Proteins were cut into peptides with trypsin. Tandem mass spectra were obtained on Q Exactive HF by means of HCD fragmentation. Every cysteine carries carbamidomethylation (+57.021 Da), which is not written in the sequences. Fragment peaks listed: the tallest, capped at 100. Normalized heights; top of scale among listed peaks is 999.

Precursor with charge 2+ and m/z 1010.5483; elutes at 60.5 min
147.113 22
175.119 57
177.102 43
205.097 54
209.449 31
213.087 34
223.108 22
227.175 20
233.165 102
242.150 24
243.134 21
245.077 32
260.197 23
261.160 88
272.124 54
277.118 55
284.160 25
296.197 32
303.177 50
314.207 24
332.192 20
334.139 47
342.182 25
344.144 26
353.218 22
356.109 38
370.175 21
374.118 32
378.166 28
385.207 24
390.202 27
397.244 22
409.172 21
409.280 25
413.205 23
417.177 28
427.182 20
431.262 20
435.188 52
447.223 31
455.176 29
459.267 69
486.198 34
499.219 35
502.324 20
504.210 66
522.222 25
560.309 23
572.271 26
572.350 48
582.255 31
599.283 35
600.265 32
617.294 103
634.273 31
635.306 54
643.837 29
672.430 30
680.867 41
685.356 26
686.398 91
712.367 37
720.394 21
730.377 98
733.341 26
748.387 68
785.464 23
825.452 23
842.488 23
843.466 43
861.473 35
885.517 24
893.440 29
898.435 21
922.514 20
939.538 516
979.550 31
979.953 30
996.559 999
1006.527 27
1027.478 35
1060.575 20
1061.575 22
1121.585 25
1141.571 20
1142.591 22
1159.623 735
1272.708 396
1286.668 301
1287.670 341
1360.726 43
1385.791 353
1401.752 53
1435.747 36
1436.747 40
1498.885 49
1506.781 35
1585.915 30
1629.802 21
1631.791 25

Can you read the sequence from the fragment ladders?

The precursor, m/z 1010.5483 with charge state 2+, has neutral mass 2019.082 Da.

y series | from C-terminus | start H2O + H+ (19.018):
y1 175.119: +156.101 = R
y2 303.177: +128.058 = Q
y 459.267: +156.090 = a gap that could be R, or G + V
y 572.350: +113.083 = L/I
y 686.398: +114.048 = N
y 785.464: +99.066 = V
y 842.488: +57.024 = G
y 939.538: +97.050 = P
y 996.559: +57.021 = G
y 1159.623: +163.064 = Y
y 1272.708: +113.085 = L/I
y 1385.791: +113.083 = L/I
y 1498.885: +113.094 = L/I
y 1585.915: +87.030 = S
Intact peptide (MH+) less the final y ion: 434.17 = an open gap

b-ion ladder, read starting at the N-terminus, from a single proton (1.007):
b2 205.097: +204.090 = a gap that could be F + G
b3 334.139: +129.042 = E
b4 435.188: +101.049 = T
b5 522.222: +87.034 = S
b6 635.306: +113.084 = L/I
b7 748.387: +113.081 = L/I
b8 861.473: +113.086 = L/I

These steps get as far as <gap 204.090>ETSLLLYGPGVNL<gap 156.090>QR, leaving the gaps open. Mass does not tell L from I, so L stands for either.

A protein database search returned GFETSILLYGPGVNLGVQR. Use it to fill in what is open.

204.090: GF, 204.090 by calculation
156.090: GV, 156.090 by calculation
Its calculated mass is 2019.079 Da, and the precursor gives 2019.082.

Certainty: 0.99
Peak identities:
mz,ion
996.559,y(10)
1159.623,y(11)
939.538,y(9)
1272.708,y(12)
1385.791,y(13)
617.294,b(6)-H2O
730.377,b(7)-H2O
686.398,y(6)
459.267,y(4)
748.387,b(7)
504.210,b(5)-H2O
175.119,y(1)
277.118,int FE
205.097,b(2)
635.306,b(6)
435.188,b(4)
303.177,y(2)
1498.885,y(14)
572.350,y(5)
334.139,b(3)
177.102,a(2)
843.466,b(8)-H2O
861.473,b(8)
296.197,int SIL-H2O
1585.915,y(15)
378.166,int FET
417.177,b(4)-H2O
1006.527,b(9)-H2O
522.222,b(5)
314.207,int SIL
785.464,y(7)
825.452,y(8)-NH3
842.488,y(8)
1142.591,y(11)-NH3
720.394,a(7)
227.175,int IL
922.514,y(9)-NH3
Probably mixed in: LFENEVPEMEQGLLEIK (2+), giving y(1) 147.113, y(2) 260.197, b(2) 261.160, b(3) 390.202, y(4) 502.324, y(6) 672.430, y(9) 1060.575, y(11) 1286.668